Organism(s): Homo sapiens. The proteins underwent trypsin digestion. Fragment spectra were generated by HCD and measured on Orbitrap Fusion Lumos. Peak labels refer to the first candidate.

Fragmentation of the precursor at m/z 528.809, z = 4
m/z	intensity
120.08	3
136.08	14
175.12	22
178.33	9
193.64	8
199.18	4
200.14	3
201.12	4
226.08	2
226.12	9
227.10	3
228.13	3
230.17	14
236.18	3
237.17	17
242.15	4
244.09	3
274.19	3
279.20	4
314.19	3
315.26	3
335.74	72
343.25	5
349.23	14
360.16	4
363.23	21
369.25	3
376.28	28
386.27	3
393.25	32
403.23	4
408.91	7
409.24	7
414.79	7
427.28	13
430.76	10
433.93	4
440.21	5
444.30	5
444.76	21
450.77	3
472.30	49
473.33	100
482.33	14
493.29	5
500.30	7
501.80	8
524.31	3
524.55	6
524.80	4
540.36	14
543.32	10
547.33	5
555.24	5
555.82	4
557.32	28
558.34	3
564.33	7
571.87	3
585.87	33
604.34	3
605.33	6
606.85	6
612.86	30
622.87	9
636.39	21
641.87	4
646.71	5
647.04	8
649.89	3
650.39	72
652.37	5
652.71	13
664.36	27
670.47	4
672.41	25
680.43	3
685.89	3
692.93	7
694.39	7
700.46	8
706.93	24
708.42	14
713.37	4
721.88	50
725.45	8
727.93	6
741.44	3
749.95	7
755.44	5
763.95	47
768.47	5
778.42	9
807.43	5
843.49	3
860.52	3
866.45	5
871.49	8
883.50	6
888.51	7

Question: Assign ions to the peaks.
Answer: 335.74 = y5 2+ | 721.88 = b10 2+ | 393.25 = y6 2+ | 612.86 = y10 2+ | 557.32 = b7 2+ | 664.36 = b9 2+ | 175.12 = y1 | 363.23 = b4 2+ | 444.76 = b5 2+ | 136.08 = imm. Y | 482.33 = b2-NH3 | 708.42 = b4-NH3 | 540.36 = y4-NH3 | 230.17 = whole tag | 427.28 = y3-NH3 | 226.12 = internal PQ | 778.42 = b11 2+ | 647.04 = b14 3+ M+1 | 871.49 = b5-NH3 | 193.64 = b1 2+ | 725.45 = b4 | 888.51 = b5 | 564.33 = y9 2+ | 409.24 = y10 3+ M+1 | 500.30 = y8 2+ | 408.91 = y10 3+ | 694.39 = y11 2+ | 606.85 = b8 2+ | 524.55 = precursor-NH3 4+ | 883.50 = y7-NH3 | 444.30 = y3 | 807.43 = y13 2+ | 555.24 = internal PQVDD | 493.29 = b6 2+ | 440.21 = internal PQVD | 768.47 = y6-NH3 | 646.71 = b14 3+ | 279.20 = y4 2+ | 524.80 = precursor-NH3 4+ M+1 | 670.47 = y5 | 713.37 = b10-NH3 2+ | 555.82 = y9-NH3 2+ | 386.27 = b1 | 200.14 = internal QV-CO | 228.13 = internal QV | 314.19 = y2-NH3 | 860.52 = a5 | 524.31 = precursor-H2O 4+ | 450.77 = y7 2+ | 227.10 = internal PE | 604.34 = y10-NH3 2+

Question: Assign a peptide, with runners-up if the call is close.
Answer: [+229.1629]-RLPEYPQVDDLLLRR (0.99)